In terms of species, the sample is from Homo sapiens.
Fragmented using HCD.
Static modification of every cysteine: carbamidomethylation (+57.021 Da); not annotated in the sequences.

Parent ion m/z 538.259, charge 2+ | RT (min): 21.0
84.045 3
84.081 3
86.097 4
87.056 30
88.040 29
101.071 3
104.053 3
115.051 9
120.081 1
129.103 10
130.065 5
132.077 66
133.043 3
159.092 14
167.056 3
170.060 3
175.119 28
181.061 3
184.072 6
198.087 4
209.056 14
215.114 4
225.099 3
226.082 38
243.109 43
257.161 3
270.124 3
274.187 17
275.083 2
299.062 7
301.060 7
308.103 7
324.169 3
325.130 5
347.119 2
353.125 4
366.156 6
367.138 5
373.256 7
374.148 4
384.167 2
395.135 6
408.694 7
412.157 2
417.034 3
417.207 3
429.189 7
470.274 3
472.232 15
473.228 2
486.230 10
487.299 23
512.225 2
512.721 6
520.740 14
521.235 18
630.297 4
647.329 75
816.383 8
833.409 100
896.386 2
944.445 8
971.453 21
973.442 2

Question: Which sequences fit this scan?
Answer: NQWCNVVR (99%)

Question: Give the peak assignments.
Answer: y_6+ 833.409; y_5+ 647.329; b_2+ 243.109; b_2-NH3+ 226.082; a_1+ 87.056; y_1+ 175.119; y_4+ 487.299; y_2+ 274.187; W immonium 159.092; y_6-NH3+ 816.383; y_7-NH3+ 944.445; y_3+ 373.256; y_6-NH3++ 408.694; b_3+ 429.189; y_5-NH3+ 630.297; int. CNV 374.148; a_2+ 215.114; Q-NH3 immonium 84.045; y_6++ 417.207; y_2-NH3+ 257.161; C(cam) immonium 133.043; Q immonium 101.071; b_2-H2O+ 225.099; y_4-NH3+ 470.274; y_5++ 324.169; int. WC 347.119; int. CN 275.083; b_3-NH3+ 412.157

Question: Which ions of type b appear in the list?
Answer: b2 and b3.